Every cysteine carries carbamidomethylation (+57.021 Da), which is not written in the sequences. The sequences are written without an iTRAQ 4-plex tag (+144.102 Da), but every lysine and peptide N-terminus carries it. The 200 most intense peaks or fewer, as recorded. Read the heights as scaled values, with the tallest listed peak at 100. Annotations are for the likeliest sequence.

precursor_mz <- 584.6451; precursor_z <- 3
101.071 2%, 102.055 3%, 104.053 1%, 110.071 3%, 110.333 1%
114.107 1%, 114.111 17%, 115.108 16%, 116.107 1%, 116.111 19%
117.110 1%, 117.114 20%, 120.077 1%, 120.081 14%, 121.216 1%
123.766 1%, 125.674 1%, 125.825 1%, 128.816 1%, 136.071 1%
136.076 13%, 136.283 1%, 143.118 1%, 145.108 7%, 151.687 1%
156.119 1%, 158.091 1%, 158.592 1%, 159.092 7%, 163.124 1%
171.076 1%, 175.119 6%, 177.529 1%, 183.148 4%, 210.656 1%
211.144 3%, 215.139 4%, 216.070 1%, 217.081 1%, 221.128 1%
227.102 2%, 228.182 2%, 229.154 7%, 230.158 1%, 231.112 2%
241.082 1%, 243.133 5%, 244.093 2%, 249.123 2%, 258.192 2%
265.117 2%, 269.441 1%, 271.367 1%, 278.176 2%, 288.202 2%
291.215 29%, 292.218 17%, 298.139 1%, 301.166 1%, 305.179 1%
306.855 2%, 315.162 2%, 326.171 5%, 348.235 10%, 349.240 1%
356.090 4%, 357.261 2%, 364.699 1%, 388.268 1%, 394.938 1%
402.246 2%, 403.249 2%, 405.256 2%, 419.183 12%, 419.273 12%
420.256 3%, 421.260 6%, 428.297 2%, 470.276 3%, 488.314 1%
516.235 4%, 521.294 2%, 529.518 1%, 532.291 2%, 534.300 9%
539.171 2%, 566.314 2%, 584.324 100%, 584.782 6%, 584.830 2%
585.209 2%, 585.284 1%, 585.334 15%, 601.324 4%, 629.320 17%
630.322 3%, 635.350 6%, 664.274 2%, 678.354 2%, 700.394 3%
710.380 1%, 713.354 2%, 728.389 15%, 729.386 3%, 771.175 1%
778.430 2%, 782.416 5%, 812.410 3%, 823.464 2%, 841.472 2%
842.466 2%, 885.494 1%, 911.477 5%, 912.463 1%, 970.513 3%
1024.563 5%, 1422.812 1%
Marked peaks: immonium E = 102.055, reporter = 114.107, reporter = 114.111, reporter = 115.108, reporter = 116.107, reporter = 116.111, reporter = 117.110, reporter = 117.114, immonium F = 120.081, cleaved tag = 145.108, internal-PL-CO = 183.148, internal-PL = 211.144, internal-LE-CO = 215.139, internal-TD = 217.081, internal-FT-CO = 221.128, internal-FT-H2O = 231.112, internal-LE = 243.133, internal-DAG = 244.093, internal-FT = 249.123, y(1) = 291.215, y(2) = 348.235, y(2) isotope = 349.240, y(3)-NH3 = 402.246, b(2) = 419.183, y(3) = 419.273, b(3) = 516.235, y(4) = 534.300, a(4) = 601.324, b(4) = 629.320, b(4) isotope = 630.322, y(5) = 635.350, a(5) = 700.394, b(5)-H2O = 710.380, b(5) = 728.389, b(5) isotope = 729.386, y(6) = 782.416, b(6)-H2O = 823.464, b(6) = 841.472, b(7) = 970.513
Call: CNPLVLEFTDAGK
Conf.: 99%
Calculated monoisotopic mass: 1750.9167 Da; Precursor error: -1.9 ppm; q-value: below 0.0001; Order taken from the database: C1-N2

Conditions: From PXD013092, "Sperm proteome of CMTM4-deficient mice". The material is from Mus musculus. The protease used was trypsin. The peptides were measured on Q Exactive.